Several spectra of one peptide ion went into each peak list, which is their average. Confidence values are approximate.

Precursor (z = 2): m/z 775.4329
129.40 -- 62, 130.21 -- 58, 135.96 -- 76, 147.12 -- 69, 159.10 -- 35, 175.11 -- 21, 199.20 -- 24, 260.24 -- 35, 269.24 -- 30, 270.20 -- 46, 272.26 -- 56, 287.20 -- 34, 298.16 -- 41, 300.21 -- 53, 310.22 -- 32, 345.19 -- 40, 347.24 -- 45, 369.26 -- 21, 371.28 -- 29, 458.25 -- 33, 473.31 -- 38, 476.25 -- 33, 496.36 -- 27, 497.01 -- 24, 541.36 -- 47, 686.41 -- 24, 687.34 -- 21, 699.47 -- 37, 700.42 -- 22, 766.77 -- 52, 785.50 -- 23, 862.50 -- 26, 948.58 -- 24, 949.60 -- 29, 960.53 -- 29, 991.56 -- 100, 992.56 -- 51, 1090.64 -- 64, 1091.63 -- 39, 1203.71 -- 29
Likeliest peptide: RAVVDSAYEVISLK (0.99)
Elemental formula: C69H116N18O22
Calculated monoisotopic mass: 1548.8512 Da
Bonds covered: 8 of 13
Source protein: L-lactate dehydrogenase (P29038)
Protein's organism: Zea mays
Fragment ions: 135.96 imm Y, 147.12 y1, 260.24 y2, 310.22 b3-NH3, 347.24 y3, 496.36 b9++ or y9-H2O++, 541.36 b5, 699.47 b7, 700.42 b7 isotope, 766.77 parent-H2O++, 862.50 b8, 991.56 b9, 992.56 b9 isotope, 1090.64 b10, 1091.63 b10 isotope, 1203.71 b11

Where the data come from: The specimen is from Zea mays. Note that fragmentation was by HCD. Expect fragment mass errors of up to 0.5 m/z.